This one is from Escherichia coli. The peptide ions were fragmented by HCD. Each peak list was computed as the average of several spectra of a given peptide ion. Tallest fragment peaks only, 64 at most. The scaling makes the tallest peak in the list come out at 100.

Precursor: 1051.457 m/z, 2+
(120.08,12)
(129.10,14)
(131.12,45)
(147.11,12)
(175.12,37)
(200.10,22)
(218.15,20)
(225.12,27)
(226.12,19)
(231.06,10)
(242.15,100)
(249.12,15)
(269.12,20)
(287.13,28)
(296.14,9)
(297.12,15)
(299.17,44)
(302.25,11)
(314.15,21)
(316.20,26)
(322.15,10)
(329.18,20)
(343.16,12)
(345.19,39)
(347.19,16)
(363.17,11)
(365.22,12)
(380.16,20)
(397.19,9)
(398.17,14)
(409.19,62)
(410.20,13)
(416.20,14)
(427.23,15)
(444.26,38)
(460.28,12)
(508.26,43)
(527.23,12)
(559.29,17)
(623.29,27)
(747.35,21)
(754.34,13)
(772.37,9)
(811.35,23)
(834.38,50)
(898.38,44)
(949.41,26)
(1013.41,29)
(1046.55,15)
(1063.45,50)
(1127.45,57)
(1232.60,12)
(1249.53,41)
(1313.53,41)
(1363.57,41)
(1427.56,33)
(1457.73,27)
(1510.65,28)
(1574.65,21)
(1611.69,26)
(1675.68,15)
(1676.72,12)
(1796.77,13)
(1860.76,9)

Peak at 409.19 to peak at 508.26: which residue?
The spacing comes out at 99.07. That corresponds to valine (V), residue mass 99.07.

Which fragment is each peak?
120.08 -> immonium F, 175.12 -> y1, 225.12 -> b2-NH3, 242.15 -> b2, 249.12 -> int TF, 269.12 -> int GQT-H2O, 287.13 -> int GQT, 299.17 -> b3, 314.15 -> int QGQ, 322.15 -> y2, 345.19 -> y3-CH4SO, 363.17 -> int TFN, 409.19 -> y3, 410.20 -> y3 13C, 427.23 -> b4, 444.26 -> y4-CH4SO, 508.26 -> y4, 559.29 -> y5-CH4SO, 623.29 -> y5, 747.35 -> y7-CH4SO, 772.37 -> b7-NH3, 811.35 -> y7, 834.38 -> y8-CH4SO, 898.38 -> y8, 949.41 -> y9-CH4SO, 1013.41 -> y9, 1063.45 -> y10-CH4SO, 1127.45 -> y10, 1249.53 -> y11-CH4SO, 1313.53 -> y11, 1363.57 -> y12-CH4SO, 1427.56 -> y12, 1510.65 -> y13-CH4SO, 1574.65 -> y13, 1611.69 -> y14-CH4SO, 1675.68 -> y14, 1676.72 -> b15-NH3, 1796.77 -> y16-CH4SO, 1860.76 -> y16

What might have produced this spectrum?
LQGQTFNWNDSGMDVSM(+15.99)R, probability 0.99